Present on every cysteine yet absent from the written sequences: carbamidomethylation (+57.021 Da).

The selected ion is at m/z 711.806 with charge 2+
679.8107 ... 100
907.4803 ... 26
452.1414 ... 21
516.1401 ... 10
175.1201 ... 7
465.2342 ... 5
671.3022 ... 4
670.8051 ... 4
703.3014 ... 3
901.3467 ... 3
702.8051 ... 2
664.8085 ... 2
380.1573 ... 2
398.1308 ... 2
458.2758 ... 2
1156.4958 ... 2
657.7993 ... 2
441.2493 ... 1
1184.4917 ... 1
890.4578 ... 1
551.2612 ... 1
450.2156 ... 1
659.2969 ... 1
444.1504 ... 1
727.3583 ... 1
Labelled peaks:
175.1201 y1
458.2758 y4
907.4803 y9
516.1401 b5
441.2493 y4-NH3
890.4578 y9-NH3
659.2969 y13-H2O²⁺
452.1414 b5-CH4SO
901.3467 b10-CH4SO
1184.4917 b13-CH4SO
679.8107 precursor-CH4SO²⁺
702.8051 precursor-H2O²⁺
703.3014 precursor-NH3²⁺
Match: SGSM[Oxidation]DPSGAHPSVR and a sodium ion in place of a proton (+21.982 Da), position not fixed by the fragments, 40%
Observed mass: 1421.597 Da

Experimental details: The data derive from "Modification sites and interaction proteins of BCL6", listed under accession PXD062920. The material is from Homo sapiens. Sample details: material: BCL6 immunocomplex gel band; extract: BCL6 immunoprecipitation, in-gel trypsin digest; treatment: bait: BCL6. The proteins had been digested by trypsin. Spectra were acquired by HCD fragmentation; the instrument was Orbitrap Fusion Lumos.